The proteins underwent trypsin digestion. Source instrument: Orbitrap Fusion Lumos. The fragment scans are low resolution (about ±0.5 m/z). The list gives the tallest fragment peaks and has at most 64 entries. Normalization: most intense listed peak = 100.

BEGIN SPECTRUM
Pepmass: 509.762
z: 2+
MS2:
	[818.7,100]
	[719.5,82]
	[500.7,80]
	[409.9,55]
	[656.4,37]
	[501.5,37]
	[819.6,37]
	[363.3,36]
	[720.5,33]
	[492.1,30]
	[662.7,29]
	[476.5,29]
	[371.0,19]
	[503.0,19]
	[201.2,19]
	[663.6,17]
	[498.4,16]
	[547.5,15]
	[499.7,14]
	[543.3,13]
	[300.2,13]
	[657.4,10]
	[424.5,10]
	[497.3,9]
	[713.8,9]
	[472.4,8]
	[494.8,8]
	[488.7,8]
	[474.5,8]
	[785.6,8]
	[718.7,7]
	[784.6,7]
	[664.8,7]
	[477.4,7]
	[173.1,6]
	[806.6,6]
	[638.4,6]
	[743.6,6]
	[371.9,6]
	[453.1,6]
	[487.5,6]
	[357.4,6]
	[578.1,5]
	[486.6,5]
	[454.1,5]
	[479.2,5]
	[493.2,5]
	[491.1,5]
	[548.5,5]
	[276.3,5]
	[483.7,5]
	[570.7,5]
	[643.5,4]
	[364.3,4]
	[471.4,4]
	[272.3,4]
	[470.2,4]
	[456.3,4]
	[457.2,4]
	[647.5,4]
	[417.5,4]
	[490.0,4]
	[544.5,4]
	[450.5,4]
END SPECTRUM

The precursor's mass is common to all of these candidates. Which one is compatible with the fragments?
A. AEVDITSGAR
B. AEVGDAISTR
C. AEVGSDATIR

Option B. Matched b and y ion counts: 7 for A, 16 for B and 8 for C.

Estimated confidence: 0.99
Ion assignments: 276.3 -> y2; 363.3 -> y3; 476.5 -> y4; 547.5 -> y5; 662.7 -> y6; 719.5 -> y7; 818.7 -> y8; 409.9 -> y8²⁺; 201.2 -> b2; 300.2 -> b3; 357.4 -> b4; 472.4 -> b5; 543.3 -> b6; 656.4 -> b7; 743.6 -> b8; 638.4 -> b7-H2O; 173.1 -> a2; 272.3 -> a3; 500.7 -> prec-H2O²⁺; 364.3 -> y3 M+1; 477.4 -> y4 M+1; 544.5 -> b6 M+1; 548.5 -> y5 M+1; 657.4 -> b7 M+1; 720.5 -> y7 M+1; 819.6 -> y8 M+1